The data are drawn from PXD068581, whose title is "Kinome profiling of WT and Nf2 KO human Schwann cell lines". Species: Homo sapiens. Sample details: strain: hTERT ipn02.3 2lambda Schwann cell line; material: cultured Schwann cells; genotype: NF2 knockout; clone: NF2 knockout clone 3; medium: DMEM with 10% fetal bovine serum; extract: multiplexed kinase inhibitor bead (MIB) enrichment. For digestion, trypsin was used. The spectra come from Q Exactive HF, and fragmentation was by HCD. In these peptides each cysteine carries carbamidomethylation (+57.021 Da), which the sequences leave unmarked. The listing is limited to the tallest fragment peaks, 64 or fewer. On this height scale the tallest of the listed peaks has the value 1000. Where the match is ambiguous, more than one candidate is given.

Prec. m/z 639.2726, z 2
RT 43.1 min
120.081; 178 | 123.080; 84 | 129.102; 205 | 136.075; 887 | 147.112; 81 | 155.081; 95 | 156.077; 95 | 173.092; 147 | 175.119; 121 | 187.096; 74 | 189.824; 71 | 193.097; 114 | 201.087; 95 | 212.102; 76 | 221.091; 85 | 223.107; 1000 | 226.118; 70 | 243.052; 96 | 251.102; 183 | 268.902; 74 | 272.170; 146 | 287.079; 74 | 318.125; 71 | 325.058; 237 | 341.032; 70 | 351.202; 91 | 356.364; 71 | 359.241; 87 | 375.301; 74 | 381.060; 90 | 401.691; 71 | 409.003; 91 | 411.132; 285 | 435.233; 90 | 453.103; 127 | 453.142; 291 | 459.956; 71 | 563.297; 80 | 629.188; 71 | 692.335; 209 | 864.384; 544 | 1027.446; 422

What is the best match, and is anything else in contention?
SYYGDEQYPR - very high

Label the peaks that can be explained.
136.075 (Y immonium); 175.119 (y(1)); 193.097 (YG-CO internal); 221.091 (YG internal); 223.107 (a(2)); 251.102 (b(2)); 272.170 (y(2)); 435.233 (y(3)); 563.297 (y(4)); 692.335 (y(5)); 864.384 (y(7)); 1027.446 (y(8))

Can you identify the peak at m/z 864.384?
That's y(7) at m/z 864.384, in other words the last 7 residues (GDEQYPR), charge 1+.